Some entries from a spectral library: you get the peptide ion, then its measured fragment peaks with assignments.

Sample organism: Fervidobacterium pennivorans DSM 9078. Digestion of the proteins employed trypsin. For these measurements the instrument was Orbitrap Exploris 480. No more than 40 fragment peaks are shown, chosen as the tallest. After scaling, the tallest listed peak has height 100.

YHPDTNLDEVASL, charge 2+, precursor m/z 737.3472
1085.452/100.00 (b9)
219.134/62.84 (y2)
956.410/33.37 (b8)
788.381/30.00
301.129/28.91 (b2)
132.102/27.76 (y1)
136.076/25.37 (imm. Y)
159.076/24.78 (internal-AS)
129.102/24.18
173.128/23.63
1184.521/22.00 (b10)
841.383/21.92 (b7)
988.497/20.47
201.123/20.32 (y2-H2O)
310.176/20.09
728.296/16.13 (b6)
478.708/15.86 (b8^2+)
245.077/15.65 (internal-DE)
526.250/15.01
887.452/14.84
785.328/13.85
656.287/13.45 (internal-PDTNLD)
543.228/13.06 (b9^2+)
1255.559/13.05 (b11)
175.119/12.39
229.118/11.85 (internal-LD)
625.319/10.99
226.542/10.67
147.113/10.51
120.081/10.02
621.352/9.71
284.102/8.70
884.398/8.21
131.081/7.84 (internal-AS-CO)
541.262/7.71 (internal-PDTNL)
1156.532/7.34 (y11-NH3)
1057.445/6.99
290.171/6.77 (y3)
263.140/6.75
272.160/6.52 (y3-H2O)
Confidence in the match: high, 99%